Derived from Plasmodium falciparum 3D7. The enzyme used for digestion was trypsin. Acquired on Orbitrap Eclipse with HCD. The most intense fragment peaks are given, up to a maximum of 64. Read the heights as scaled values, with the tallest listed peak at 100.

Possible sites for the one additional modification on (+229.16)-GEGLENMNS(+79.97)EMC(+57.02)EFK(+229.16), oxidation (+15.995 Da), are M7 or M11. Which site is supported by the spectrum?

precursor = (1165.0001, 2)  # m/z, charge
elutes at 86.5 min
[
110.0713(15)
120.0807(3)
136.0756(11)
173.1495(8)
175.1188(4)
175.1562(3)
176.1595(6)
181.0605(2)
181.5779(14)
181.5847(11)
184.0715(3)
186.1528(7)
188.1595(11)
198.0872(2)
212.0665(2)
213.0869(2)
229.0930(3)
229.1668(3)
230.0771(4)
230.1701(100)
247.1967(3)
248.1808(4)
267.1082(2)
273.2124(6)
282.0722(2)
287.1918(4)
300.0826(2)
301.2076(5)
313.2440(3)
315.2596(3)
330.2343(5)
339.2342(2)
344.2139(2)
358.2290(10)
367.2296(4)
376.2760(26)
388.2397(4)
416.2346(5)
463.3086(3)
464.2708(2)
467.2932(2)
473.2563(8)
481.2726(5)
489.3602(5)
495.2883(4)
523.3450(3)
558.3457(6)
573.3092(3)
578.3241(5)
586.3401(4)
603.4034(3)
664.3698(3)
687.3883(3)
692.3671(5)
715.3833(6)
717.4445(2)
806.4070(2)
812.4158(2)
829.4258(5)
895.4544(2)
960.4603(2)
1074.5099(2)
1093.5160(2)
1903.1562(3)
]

The peptide is (+229.16)-GEGLENMNS(+79.97)EM(+15.99)C(+57.02)EFK(+229.16); the site is M11. b7 at 960.4603 and b8 at 1074.5099 will fit M11 but will not fit M7.

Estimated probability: 0.99
What each peak is: Imm-F = 120.0807 | whole tag = 230.1701 | b1 = 287.1918 | y1 = 376.2760 | a2 = 388.2397 | b2 = 416.2346 | b3 = 473.2563 | y2 = 523.3450 | a4 = 558.3457 | b4 = 586.3401 | a5 = 687.3883 | b5 = 715.3833 | y4 = 812.4158 | b6 = 829.4258 | y5-CH4SO = 895.4544 | b7 = 960.4603 | b8 = 1074.5099